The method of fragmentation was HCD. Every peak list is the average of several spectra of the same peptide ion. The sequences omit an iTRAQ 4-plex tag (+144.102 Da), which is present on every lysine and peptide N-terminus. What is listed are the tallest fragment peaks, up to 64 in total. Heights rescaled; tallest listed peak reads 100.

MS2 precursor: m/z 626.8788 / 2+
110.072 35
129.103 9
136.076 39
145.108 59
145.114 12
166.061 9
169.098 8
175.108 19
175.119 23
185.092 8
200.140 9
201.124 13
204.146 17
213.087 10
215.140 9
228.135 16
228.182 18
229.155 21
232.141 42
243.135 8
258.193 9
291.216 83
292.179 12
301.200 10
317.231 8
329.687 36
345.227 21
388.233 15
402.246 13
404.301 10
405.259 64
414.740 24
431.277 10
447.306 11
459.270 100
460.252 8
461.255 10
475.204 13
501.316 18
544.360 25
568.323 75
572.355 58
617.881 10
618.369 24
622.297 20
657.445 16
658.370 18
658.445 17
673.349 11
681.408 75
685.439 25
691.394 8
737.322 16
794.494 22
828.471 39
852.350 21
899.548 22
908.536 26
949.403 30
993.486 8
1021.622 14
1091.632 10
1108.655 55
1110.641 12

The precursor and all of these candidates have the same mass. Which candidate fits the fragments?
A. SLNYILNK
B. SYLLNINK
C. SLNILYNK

It is C, SLNILYNK.

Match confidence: 0.99
Assignments:
136.076 immonium Y
145.108 cleaved tag
200.140 int(LN-CO)
204.146 a1
228.135 int(LN)
232.141 b1
291.216 y1
317.231 a2
345.227 b2
388.233 y2-NH3
405.259 y2
431.277 a3
459.270 b3
544.360 a4
568.323 y3
572.355 b4
617.881 p-H2O++
618.369 p-NH3++
657.445 a5
681.408 y4
685.439 b5
794.494 y5
908.536 y6
1021.622 y7